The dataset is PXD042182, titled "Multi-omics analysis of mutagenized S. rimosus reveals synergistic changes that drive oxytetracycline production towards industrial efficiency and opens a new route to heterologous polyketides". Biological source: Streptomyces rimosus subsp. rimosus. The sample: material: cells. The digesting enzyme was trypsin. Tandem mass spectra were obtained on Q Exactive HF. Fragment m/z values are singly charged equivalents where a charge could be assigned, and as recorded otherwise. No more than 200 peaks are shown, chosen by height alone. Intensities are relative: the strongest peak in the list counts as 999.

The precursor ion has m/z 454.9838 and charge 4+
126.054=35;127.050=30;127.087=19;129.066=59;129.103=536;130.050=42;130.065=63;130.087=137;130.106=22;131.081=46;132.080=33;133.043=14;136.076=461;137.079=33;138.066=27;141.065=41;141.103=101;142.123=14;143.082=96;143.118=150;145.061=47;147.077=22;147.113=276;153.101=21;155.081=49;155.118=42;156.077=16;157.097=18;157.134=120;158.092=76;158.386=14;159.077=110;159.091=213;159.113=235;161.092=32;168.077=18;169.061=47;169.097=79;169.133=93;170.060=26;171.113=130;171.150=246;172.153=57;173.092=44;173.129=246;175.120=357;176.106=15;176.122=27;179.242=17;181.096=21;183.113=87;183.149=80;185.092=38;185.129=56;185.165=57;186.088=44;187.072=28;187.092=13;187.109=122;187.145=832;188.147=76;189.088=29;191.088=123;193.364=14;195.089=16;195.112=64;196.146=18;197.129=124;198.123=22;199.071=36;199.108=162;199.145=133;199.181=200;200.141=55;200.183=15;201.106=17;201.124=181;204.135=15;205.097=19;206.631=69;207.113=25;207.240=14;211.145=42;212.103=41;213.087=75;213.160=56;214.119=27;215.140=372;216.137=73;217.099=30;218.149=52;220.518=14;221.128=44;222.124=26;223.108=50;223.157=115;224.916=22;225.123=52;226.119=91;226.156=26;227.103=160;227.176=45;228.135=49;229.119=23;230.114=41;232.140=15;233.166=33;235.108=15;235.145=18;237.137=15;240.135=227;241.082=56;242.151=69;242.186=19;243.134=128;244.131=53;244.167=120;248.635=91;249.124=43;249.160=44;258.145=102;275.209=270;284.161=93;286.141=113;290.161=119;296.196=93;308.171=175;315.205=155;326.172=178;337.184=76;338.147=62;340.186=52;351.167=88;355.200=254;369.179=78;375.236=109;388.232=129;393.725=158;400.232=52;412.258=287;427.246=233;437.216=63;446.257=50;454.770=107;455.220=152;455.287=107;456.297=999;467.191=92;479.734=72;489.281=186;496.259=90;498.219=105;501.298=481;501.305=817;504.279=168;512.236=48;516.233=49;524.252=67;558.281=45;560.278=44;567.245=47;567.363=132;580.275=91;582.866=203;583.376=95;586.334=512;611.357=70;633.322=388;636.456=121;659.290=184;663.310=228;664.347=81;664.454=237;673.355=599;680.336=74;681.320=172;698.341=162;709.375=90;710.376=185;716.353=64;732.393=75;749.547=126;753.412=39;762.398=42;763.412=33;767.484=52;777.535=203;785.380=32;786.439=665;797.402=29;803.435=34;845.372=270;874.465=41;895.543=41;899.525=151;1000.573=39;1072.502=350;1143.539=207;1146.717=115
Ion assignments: y1 +K (147.113), y2 +A (218.149), y3 +P (315.205), y4 +P (412.258), y4 2+ (206.631), b5 (659.290), b6 +W (845.372), b7 2+ +I (479.734), b9 +GG (1072.502), b10 +A (1143.539), y1-H2O (129.103), y1-NH3 (130.087), y2-H2O (200.141), y2-NH3 (201.124), imm. Y (136.076), imm. W (159.091), imm. Y isotope (137.079)
Candidate: SRYDHWIGGAYVPPAK
Chance of being right: 99%
Other candidates: none in contention
Modified residues: none | Monoisotopic mass: 1815.9057 Da | Precursor error: +0.2 ppm | Cleavages seen: 9 of 15 | Protein match: EPTC-inducible aldehyde dehydrogenase (thcA, A0ABY3YSX5) | Location: 18-33 | Taxon: Streptomyces rimosus | Observed mass: 1815.906 Da